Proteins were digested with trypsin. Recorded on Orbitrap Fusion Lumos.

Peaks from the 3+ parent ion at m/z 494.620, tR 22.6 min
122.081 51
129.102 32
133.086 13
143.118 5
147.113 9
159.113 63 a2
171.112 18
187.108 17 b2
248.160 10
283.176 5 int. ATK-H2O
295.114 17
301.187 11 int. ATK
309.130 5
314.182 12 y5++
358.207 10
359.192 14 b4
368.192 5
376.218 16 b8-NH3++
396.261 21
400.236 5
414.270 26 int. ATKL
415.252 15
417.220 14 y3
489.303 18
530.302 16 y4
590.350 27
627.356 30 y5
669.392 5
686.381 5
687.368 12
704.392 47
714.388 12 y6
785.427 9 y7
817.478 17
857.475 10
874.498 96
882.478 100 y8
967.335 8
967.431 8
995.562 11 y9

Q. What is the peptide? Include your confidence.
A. {"SVATKLPASPLQNR": "very strong"}